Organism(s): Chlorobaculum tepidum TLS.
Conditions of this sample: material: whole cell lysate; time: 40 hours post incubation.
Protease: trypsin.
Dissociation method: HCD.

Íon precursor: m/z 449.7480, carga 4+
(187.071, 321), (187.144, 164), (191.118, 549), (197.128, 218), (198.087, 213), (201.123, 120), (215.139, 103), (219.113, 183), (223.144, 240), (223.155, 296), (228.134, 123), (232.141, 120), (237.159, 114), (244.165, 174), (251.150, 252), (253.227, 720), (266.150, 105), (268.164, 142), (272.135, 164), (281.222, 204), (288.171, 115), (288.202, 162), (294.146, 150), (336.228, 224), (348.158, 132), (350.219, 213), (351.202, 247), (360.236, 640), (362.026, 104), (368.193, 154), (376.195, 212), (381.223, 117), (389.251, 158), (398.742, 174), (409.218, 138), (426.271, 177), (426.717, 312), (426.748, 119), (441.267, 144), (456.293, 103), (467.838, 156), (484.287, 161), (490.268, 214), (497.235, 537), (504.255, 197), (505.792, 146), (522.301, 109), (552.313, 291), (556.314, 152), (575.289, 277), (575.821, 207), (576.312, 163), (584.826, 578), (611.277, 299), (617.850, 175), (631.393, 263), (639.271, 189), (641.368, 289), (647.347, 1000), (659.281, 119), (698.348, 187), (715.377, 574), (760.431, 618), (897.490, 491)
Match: QSIGELGTIHIATDKGR (99%)
Mass error: +2.3 ppm; Protein: Beta sliding clamp (dnaN, Q8KGG7); Location: 93-109; Stretches of unproven order: Q1-E5, T13-D14, G16-R17
Peak labels: 232.141 [y2] | 360.236 [y3] | 576.312 [y5] | 647.347 [y6] | 760.431 [y7] | 897.490 [y8] | 505.792 [y9++] | 556.314 [y10++] | 584.826 [y11++] | 641.368 [y12++] | 575.821 [y11-H2O++] | 198.087 [b2-H2O] | 368.193 [b4-H2O] | 497.235 [b5-H2O] | 409.218 [internal-GTIH]